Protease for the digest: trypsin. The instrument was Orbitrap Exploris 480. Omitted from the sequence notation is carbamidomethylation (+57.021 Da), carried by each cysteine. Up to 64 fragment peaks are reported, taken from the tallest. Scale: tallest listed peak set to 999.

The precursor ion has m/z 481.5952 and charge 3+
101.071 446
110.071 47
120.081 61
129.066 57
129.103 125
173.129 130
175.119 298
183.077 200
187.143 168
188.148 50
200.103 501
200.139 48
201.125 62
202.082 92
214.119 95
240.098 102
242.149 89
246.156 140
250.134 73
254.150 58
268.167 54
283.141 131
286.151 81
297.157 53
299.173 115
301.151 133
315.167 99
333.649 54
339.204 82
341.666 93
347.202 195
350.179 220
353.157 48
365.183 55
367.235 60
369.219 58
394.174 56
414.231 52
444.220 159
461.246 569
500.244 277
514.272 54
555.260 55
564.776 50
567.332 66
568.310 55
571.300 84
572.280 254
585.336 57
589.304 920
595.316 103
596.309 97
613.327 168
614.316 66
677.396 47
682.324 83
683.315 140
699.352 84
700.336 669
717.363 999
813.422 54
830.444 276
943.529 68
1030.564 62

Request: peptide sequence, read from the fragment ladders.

The uncharged mass of the precursor at m/z 481.5952 (3+) is 1441.764 Da.

We read the y series from the C-terminus, starting from water plus a proton (19.018):
y1 175.119: +156.101 = R
y2 246.156: +71.037 = A
y3 347.202: +101.046 = T
y4 461.246: +114.044 = N
y5 589.304: +128.058 = Q
y6 717.363: +128.059 = Q
y7 830.444: +113.081 = L/I
y8 943.529: +113.085 = L/I
y9 1030.564: +87.035 = S
Last y ion to MH+: 412.21 = residues left unassigned

The b series is read from the N-terminus and starts from a proton (1.007):
b2 200.103: +199.096 = tentatively A + Q, order unknown
b3 299.173: +99.070 = V
b5 500.244: +201.071 = tentatively N + S, order unknown
b6 613.327: +113.083 = L/I

b 299.173 plus y 1030.564 differs from the neutral mass plus two protons by 114.04 = N

What the steps support is <gap 199.096>VNSLLQQNTAR; they leave the rest open. Read L as L or I.

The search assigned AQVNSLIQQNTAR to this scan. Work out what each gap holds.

Gap 199.096 -> AQ (199.096)
The whole peptide comes to 1441.764 Da, against 1441.764 measured.

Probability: 99%
Ion assignments: 101.071 [imm Q], 173.129 [int SL-CO], 175.119 [y1], 183.077 [b2-NH3], 200.103 [b2], 201.125 [int SL], 202.082 [int NS], 214.119 [int VN], 242.149 [int IQ], 246.156 [y2], 283.141 [int VNS-H2O], 286.151 [y5-H2O++], 297.157 [int NSL-H2O], 299.173 [b3], 301.151 [int VNS], 315.167 [int NSL], 347.202 [y3], 350.179 [y6-H2O++], 414.231 [int VNSL], 444.220 [y4-NH3], 461.246 [y4], 500.244 [b5], 571.300 [y5-H2O], 572.280 [y5-NH3], 585.336 [a6], 589.304 [y5], 595.316 [b6-H2O], 596.309 [b6-NH3], 613.327 [b6], 699.352 [y6-H2O], 700.336 [y6-NH3], 717.363 [y6], 813.422 [y7-NH3], 830.444 [y7], 943.529 [y8], 1030.564 [y9]